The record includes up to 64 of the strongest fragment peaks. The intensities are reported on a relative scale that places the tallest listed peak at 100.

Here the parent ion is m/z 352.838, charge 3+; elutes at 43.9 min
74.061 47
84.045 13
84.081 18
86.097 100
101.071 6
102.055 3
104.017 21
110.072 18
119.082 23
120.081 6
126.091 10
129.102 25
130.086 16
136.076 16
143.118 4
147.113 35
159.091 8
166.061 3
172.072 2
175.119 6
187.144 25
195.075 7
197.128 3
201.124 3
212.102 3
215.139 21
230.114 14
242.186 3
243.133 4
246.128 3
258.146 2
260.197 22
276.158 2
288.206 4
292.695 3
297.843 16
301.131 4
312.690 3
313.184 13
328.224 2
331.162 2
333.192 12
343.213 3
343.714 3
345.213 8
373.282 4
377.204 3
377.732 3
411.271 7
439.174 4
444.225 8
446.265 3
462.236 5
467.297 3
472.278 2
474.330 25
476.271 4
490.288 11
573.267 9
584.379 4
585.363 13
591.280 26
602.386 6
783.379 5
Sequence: C[Propionamide]VDWHPTK, good, 85%
Modified residues: propionamide on C1
Chemical formula: C47H69N13O13S
Theoretical neutral mass: 1055.4859 Da
Explained intensity: 26%
Protein match: pre-mRNA 3' end processing protein WDR33 (WDR33, Q9C0J8)
Assignments: y1++ 74.061 | y1 147.113 | y1-H2O 129.102 | immonium H 110.072 | immonium K-NH3 84.081 | y1-NH3 130.086 | immonium W 159.091 | y3 345.213 | y6 783.379 | a2 246.128

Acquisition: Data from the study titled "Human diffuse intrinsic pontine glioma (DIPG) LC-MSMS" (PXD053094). The sample analysed here came from Homo sapiens. Sample details: material: anti-Flag immunoprecipitate from whole-cell lysate; extract: Flag affinity pull-down, SDS-PAGE gel bands. Proteins were digested with trypsin. For these measurements the instrument was Q Exactive HF and fragmentation was done by HCD.